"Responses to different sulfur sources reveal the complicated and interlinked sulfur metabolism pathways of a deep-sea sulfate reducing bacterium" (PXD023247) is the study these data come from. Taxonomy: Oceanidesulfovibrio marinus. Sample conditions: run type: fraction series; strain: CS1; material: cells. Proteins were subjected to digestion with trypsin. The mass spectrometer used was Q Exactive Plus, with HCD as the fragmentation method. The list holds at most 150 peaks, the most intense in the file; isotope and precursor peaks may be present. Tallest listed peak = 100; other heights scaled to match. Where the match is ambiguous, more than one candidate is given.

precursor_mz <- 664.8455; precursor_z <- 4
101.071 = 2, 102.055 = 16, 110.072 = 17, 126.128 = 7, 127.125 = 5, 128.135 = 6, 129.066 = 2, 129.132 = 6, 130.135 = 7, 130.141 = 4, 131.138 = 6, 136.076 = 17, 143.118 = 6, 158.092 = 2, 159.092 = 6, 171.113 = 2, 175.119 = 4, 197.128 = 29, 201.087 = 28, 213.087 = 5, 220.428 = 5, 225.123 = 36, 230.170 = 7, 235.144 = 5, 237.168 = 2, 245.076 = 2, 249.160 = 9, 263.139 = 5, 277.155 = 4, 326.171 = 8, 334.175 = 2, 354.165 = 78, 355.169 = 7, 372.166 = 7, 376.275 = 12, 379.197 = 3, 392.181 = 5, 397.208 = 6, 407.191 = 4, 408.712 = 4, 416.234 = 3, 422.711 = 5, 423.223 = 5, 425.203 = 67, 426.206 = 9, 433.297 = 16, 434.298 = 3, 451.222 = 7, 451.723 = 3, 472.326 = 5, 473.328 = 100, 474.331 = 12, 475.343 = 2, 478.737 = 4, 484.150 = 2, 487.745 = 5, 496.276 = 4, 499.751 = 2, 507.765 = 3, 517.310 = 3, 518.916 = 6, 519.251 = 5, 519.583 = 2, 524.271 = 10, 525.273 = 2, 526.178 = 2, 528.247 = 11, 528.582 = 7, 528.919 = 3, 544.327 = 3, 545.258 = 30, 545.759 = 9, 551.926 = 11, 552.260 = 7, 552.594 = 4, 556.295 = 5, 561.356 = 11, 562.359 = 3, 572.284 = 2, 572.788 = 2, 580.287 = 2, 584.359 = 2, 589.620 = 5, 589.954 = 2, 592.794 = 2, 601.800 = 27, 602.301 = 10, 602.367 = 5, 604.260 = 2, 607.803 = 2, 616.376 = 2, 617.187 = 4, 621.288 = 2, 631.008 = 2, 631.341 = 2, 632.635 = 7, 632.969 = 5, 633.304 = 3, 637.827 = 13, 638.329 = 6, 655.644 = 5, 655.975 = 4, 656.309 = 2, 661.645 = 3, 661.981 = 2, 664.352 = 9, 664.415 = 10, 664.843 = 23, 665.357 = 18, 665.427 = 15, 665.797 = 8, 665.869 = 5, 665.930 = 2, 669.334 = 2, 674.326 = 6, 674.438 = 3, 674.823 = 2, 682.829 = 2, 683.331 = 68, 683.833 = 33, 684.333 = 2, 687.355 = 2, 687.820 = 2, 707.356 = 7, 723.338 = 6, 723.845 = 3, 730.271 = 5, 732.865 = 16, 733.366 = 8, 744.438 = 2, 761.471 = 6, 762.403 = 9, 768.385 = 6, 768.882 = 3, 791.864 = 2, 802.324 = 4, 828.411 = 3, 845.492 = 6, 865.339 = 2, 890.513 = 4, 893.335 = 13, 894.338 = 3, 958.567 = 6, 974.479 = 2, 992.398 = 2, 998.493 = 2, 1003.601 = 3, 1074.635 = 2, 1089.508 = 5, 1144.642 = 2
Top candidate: (+229.16)-ADAYGHGLEAC(+57.02)AHALESLQGK(+229.16)
Conf.: 99%
Modified residues: a TMT 6/10/11-plex tag on the N-terminus, carbamidomethylation on C11 and a TMT 6/10/11-plex tag on K21
Elemental formula: C109[13C]8H184N30[15N]2O36S
Precursor error: +1.8 ppm
Bond coverage: 17 of 20
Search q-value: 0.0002
Protein: Alanine racemase (alr, A0ABX6NIQ9)
Neutral mass: 2655.353 Da
Residues whose order the peaks leave open: A1-D2, A3-G5
Peak assignments: 376.275 is y1; 433.297 is y2; 561.356 is y3; 674.438 is y4; 761.471 is y5; 890.513 is y6; 1003.601 is y7; 1074.635 is y8; 416.234 is b2; 707.356 is b5; 422.711 is b6(2+); 451.222 is b7(2+); 507.765 is b8(2+); 572.284 is b9(2+); 607.803 is b10(2+); 687.820 is b11(2+); 723.338 is b12(2+); 791.864 is b13(2+); 528.247 is b13(3+); 551.926 is b14(3+); 589.620 is b15(3+); 632.635 is b16(3+); 661.645 is b17(3+); 544.327 is y3-NH3; 744.438 is y5-NH3; 664.843 is prec(4+); 101.071 is Q immonium; 102.055 is E immonium; 110.072 is H immonium; 136.076 is Y immonium; 230.170 is tag ion; 126.128 is reporter ion; 127.125 is reporter ion; 128.135 is reporter ion; 129.132 is reporter ion; 130.135 is reporter ion; 130.141 is reporter ion; 131.138 is reporter ion; 434.298 is y2 iso1; 451.723 is b7(2+) iso1; 528.582 is b13(3+) iso1; 528.919 is b13(3+) iso2; 552.260 is b14(3+) iso1; 552.594 is b14(3+) iso2; 562.359 is y3 iso1; 572.788 is b9(2+) iso1; 589.954 is b15(3+) iso1; 632.969 is b16(3+) iso1; 633.304 is b16(3+) iso2; 661.981 is b17(3+) iso1; 723.845 is b12(2+) iso1